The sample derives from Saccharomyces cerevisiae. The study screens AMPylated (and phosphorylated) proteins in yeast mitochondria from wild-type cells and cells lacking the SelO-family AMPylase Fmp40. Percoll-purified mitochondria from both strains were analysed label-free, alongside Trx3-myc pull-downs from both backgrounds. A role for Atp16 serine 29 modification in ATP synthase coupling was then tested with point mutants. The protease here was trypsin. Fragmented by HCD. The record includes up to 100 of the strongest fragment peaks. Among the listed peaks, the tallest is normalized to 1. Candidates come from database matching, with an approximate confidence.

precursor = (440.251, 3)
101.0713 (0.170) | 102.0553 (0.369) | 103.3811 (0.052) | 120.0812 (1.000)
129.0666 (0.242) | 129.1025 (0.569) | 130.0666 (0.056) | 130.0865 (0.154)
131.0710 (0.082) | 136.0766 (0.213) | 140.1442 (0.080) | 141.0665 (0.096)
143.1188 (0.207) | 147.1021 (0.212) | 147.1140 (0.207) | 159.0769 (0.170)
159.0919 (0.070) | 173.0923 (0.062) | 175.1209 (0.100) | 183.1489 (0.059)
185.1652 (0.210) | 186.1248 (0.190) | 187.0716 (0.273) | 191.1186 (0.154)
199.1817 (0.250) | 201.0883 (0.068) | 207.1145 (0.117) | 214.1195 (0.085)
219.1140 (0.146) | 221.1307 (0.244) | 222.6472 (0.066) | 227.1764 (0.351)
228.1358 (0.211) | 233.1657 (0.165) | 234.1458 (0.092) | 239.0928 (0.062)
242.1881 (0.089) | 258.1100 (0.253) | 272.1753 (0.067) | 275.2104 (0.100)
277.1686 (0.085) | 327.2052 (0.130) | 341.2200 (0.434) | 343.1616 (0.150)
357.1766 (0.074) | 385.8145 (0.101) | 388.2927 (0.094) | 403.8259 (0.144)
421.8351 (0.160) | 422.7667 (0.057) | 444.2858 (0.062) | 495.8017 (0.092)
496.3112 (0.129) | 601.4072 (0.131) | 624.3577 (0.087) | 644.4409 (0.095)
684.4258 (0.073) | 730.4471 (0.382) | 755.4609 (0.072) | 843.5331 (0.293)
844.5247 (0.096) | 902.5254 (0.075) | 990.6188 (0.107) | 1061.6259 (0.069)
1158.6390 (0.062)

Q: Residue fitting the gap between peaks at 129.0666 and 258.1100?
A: The match is glutamate (E): gap 129.0434, residue mass 129.0426.

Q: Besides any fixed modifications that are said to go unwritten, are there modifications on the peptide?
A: No reportable modification.

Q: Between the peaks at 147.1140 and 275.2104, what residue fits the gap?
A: With a residue mass of 128.0950, lysine (K) matches the gap of 128.0964.

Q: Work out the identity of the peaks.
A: 147.1140 [y1 +K]; 275.2104 [y2 +K]; 388.2927 [y3 +L]; 601.4072 [y5 +NV]; 730.4471 [y6 +E]; 843.5331 [y7 +I]; 990.6188 [y8 +F]; 495.8017 [y8++]; 1061.6259 [y9 +A]; 624.3577 [y11++ +GE]; 129.0666 [b2 +AG]; 258.1100 [b3 +E]; 129.1025 [y1-H2O]; 130.0865 [y1-NH3]; 101.0713 [a2]; 327.2052 [int(NVL)]; 343.1616 [int(ENV)]; 357.1766 [int(IEN)]; 102.0553 [imm(E)]; 120.0812 [imm(F)]

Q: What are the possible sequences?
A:
#1 AGEAFIENVLKK: 99%

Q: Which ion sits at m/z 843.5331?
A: It is y7 at m/z 843.5331: the last 7 residues (IENVLKK), charge 1+.

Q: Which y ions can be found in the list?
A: y1, y2, y3, y5, y6, y7, y8, y9 and y11.

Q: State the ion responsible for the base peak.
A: The ion at m/z 120.0812 is imm(F), corresponding to the immonium ion of phenylalanine.

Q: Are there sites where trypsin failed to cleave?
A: Cleavage was missed after K11, for a total of 1.